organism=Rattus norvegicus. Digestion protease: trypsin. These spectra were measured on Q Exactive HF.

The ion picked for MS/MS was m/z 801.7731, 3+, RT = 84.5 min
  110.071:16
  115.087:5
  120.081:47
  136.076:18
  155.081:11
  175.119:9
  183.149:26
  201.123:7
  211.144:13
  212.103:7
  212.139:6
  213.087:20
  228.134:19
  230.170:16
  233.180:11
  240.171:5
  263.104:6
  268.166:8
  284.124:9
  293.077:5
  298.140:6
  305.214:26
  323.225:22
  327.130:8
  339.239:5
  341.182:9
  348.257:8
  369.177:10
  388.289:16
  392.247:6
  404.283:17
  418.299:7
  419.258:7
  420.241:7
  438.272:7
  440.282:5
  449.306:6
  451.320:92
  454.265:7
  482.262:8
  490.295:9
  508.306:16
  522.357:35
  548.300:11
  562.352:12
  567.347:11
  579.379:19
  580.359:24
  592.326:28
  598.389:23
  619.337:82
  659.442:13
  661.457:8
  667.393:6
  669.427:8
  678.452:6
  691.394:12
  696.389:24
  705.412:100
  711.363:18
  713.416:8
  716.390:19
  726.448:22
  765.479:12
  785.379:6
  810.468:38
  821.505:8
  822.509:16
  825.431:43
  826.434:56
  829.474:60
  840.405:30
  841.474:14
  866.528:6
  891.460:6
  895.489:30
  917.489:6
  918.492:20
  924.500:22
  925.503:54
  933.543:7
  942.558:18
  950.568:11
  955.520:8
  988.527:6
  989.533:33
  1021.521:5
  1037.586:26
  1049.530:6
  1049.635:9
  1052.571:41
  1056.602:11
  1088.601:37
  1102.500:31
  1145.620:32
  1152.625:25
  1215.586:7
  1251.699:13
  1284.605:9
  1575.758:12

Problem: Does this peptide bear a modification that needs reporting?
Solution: Yes: a TMTpro tag on the N-terminus and a TMTpro tag on K16.

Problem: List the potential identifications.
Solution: (tmtpro)-VYEEVLNVTPNDGFAK(tmtpro) - 99%

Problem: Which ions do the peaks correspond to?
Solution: {"immonium F": 120.081, "immonium Y": 136.076, "tag ion": 305.214, "int(PND)": 327.130, "b1": 404.283, "y1": 451.320, "y2": 522.357, "b2": 567.347, "y3": 669.427, "b3": 696.389, "y4": 726.448, "b4": 825.431, "y5": 841.474, "b5": 924.500, "y6": 955.520, "b6": 1037.586, "y7": 1052.571}
Probably co-isolated: (tmtpro)-SAELPDAVGPIVQLQEK(tmtpro) (3+), giving y2 580.359, b3 592.326, b4 705.412, y4 821.505, b6 917.489, b7 988.527